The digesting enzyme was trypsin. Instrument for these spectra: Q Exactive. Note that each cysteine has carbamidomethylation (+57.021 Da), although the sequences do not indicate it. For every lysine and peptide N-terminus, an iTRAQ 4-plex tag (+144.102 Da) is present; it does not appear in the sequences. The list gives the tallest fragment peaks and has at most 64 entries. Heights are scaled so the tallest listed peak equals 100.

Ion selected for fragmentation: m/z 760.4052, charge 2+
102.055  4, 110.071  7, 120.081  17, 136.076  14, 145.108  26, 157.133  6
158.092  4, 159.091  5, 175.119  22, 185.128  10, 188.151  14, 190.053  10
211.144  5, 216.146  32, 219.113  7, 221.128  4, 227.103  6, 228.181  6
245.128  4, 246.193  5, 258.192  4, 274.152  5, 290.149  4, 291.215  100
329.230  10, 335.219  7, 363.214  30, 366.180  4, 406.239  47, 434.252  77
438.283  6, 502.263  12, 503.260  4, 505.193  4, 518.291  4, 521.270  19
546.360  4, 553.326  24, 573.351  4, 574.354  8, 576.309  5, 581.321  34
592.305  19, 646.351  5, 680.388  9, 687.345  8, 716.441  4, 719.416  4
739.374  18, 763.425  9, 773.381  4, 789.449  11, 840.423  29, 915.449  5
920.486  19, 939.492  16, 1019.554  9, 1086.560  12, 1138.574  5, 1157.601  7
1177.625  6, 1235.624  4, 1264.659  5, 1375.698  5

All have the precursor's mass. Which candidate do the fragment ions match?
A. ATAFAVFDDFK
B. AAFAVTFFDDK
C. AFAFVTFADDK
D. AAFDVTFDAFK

(C)

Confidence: firm
Assignments:
  291.22 y1
  434.25 b3
  406.24 y2
  581.32 b4
  216.15 b1
  363.21 b2
  840.42 y6
  145.11 whole tag
  553.33 a4
  521.27 y3
  592.31 y4
  739.37 y5
  120.08 immonium F
  939.49 y7
  188.15 a1
  1086.56 y8
  680.39 b5
  763.43 b6-H2O
  219.11 FA internal
  1157.60 y9
  335.22 a2
  503.26 y3-H2O
  366.18 FAF internal